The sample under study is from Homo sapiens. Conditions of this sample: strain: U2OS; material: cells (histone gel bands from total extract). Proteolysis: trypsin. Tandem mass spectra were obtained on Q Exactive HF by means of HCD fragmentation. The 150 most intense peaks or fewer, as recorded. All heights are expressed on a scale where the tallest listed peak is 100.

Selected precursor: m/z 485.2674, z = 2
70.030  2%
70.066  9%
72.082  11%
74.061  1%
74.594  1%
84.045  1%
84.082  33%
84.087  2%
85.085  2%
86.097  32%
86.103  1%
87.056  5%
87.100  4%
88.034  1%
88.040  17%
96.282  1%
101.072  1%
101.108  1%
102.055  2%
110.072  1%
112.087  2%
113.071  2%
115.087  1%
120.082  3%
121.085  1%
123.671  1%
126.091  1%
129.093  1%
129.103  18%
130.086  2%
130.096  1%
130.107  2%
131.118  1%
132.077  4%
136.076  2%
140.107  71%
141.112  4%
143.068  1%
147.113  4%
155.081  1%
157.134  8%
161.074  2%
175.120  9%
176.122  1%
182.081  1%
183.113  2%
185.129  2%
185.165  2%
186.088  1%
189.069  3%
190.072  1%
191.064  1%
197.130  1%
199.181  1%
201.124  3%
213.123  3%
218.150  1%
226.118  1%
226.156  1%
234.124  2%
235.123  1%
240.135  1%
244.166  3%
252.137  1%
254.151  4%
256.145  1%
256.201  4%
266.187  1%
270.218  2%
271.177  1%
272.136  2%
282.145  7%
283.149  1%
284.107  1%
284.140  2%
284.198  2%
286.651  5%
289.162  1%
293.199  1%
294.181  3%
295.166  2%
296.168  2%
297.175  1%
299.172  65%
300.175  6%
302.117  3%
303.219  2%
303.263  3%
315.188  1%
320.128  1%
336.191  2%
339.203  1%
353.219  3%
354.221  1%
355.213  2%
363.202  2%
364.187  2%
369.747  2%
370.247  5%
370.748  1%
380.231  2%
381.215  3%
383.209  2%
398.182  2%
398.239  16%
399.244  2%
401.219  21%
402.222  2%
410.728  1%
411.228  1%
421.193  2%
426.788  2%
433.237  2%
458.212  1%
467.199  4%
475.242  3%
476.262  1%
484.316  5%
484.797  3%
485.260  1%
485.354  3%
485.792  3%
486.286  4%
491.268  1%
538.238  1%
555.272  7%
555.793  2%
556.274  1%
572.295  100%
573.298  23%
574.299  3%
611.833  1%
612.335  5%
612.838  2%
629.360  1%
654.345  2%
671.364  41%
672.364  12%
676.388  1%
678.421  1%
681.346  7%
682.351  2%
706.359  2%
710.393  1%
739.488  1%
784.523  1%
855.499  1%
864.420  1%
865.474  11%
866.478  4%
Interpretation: NK(+56.03)VPWNR (0.90)
Modifications: propionylation on K2 | Elemental formula: C44H68N14O11 | Precursor mass error: +1.1 ppm | Explained intensity: 46% | Bonds covered: 5 of 6 | Protein match: Mitogen-activated protein kinase 1 (MAPK1, P28482) | Residues the ladder does not order: N1-K2
Fragment ions:
| m/z | ion |
|---|---|
| 70.066 | imm(P) |
| 72.082 | imm(V) |
| 87.056 | a1 |
| 112.087 | imm(R-NH3) |
| 175.120 | y1 |
| 176.122 | y1 isotope |
| 197.130 | internal VP |
| 256.145 | internal PW-CO |
| 256.201 | internal K(+56.03)V-CO |
| 271.177 | a2 |
| 272.136 | y2-NH3 |
| 282.145 | b2-NH3 |
| 283.149 | b2-NH3 isotope |
| 284.140 | internal PW |
| 284.198 | internal K(+56.03)V |
| 286.651 | y4^2 |
| 289.162 | y2 |
| 299.172 | b2 |
| 300.175 | b2 isotope |
| 370.247 | a3 |
| 380.231 | b3-H2O |
| 381.215 | b3-NH3 |
| 383.209 | internal VPW |
| 398.182 | internal PWN |
| 398.239 | b3 |
| 399.244 | b3 isotope |
| 458.212 | y3-NH3 |
| 475.242 | y3 |
| 476.262 | p-H2O^2 |
| 555.272 | y4-NH3 |
| 556.274 | y4-NH3 isotope |
| 572.295 | y4 |
| 573.298 | y4 isotope |
| 574.299 | y4 2nd isotope |
| 671.364 | y5 |
| 672.364 | y5 isotope |